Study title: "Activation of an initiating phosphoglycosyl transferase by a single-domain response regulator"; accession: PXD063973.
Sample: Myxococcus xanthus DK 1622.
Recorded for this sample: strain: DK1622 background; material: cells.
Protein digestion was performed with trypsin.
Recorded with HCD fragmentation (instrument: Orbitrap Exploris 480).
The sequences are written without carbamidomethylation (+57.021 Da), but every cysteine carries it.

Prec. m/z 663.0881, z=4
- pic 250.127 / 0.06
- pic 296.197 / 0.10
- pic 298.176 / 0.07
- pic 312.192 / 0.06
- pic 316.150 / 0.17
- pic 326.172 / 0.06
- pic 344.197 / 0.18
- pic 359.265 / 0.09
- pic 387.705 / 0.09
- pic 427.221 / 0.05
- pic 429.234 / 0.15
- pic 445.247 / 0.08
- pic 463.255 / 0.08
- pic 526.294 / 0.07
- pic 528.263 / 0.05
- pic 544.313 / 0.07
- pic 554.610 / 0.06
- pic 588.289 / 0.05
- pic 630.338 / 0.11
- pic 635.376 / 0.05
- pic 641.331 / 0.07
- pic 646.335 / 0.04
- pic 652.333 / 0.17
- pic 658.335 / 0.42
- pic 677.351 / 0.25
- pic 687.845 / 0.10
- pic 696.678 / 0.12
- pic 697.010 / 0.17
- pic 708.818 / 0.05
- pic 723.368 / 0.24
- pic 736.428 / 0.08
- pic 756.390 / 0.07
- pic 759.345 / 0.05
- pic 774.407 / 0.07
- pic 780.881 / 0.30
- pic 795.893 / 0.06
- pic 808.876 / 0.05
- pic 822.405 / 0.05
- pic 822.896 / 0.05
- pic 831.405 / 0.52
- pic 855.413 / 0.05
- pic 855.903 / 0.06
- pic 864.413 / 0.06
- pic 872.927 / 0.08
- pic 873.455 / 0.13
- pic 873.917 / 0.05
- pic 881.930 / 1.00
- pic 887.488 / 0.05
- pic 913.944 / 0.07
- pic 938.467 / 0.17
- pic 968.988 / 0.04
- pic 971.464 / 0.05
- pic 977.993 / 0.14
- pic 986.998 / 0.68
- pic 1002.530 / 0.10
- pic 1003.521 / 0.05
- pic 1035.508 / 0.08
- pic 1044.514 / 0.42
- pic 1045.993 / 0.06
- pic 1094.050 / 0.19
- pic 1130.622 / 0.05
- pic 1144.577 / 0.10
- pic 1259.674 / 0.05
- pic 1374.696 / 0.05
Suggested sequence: FTLTVDPLTTDADEKEHTFELVK
How sure: possible, 50%
Lower-ranked matches: FTITVDPLTTDADEKEHTFELVK [possible, 50%]
Measured neutral mass: 2648.323 Da
Annotated peaks, taking the likeliest candidate: 359.265 y3, 635.376 y5, 736.428 y6, 1002.530 y8, 1130.622 y9, 1259.674 y10, 630.338 y10++, 1374.696 y11, 687.845 y11++, 723.368 y12++, 780.881 y13++, 831.405 y14++, 554.610 y14+++, 881.930 y15++, 588.289 y15+++, 938.467 y16++, 986.998 y17++, 658.335 y17+++, 1044.514 y18++, 696.678 y18+++, 1094.050 y19++, 1144.577 y20++, 463.255 b4, 677.351 b6, 774.407 b7, 887.488 b8, 822.405 y14-H2O++, 822.896 y14-NH3++, 872.927 y15-H2O++, 977.993 y17-H2O++, 1035.508 y18-H2O++, 344.197 b3-H2O, 445.247 b4-H2O, 544.313 b5-H2O, 756.390 b7-H2O, 312.192 int PLT, 316.150 int TVD, 326.172 int DPL, 427.221 int DPLT, 429.234 int LTVD, 528.263 int PLTTD, 697.010 y18+++ M+1